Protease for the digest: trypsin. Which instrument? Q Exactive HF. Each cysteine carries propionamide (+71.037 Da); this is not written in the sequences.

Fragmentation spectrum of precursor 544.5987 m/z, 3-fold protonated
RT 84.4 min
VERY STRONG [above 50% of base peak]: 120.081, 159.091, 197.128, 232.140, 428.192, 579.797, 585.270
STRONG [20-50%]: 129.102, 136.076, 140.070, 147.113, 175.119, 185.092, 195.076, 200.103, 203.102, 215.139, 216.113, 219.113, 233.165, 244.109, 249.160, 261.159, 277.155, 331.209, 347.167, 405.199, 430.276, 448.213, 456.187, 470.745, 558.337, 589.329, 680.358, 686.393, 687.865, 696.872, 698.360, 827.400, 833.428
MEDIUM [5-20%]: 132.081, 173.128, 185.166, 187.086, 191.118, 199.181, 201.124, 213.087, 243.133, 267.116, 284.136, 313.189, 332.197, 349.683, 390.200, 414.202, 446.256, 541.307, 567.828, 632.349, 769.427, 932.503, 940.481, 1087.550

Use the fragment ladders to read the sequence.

Precursor: m/z 544.5987; charge: 3+; neutral mass: 1630.774 Da.

From a start of water plus a proton (19.018), the y ions read from the C-terminal end:
y1 175.119: +156.101 = R
y2 232.140: +57.021 = G
y3 347.167: +115.027 = a mass that would fit D
y4 448.213: +101.046 = T
y5 585.270: +137.057 = H
y6 698.360: +113.090 = L/I
y7 827.400: +129.040 = E
y8 940.481: +113.081 = L/I
y9 1087.550: +147.069 = F
Gap between the last y ion and the whole peptide (MH+): 544.23 = a gap, not read here

Putting the steps together: [gap 544.23]FLELHT[gap 115.027]GR. This is not a full sequence. I and L are not distinguished.

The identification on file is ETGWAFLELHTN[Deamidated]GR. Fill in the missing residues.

The gap of 544.23 is ETGWA, calculated 544.228.
The gap of 115.027 is N[Deamidated], calculated 115.027.
Calculated mass 1630.774 Da; observed 1630.774 Da.

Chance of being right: 99%
Explained peaks: 120.081 [imm(F)], 159.091 [imm(W)], 175.119 [y1], 191.118 [internal AF-CO], 203.102 [a2], 213.087 [b2-H2O], 215.139 [internal LE-CO], 216.113 [internal GW-CO], 219.113 [internal AF], 232.140 [y2], 233.165 [internal FL-CO], 243.133 [internal LE], 244.109 [internal GW], 261.159 [internal FL], 284.136 [y5-H2O^2], 332.197 [internal AFL], 347.167 [y3], 349.683 [y6^2], 390.200 [internal FLE], 405.199 [y7-H2O^2], 414.202 [y7^2], 448.213 [y4], 456.187 [b4-H2O], 470.745 [y8^2], 579.797 [y10^2], 585.270 [y5], 698.360 [y6], 827.400 [y7], 940.481 [y8], 1087.550 [y9]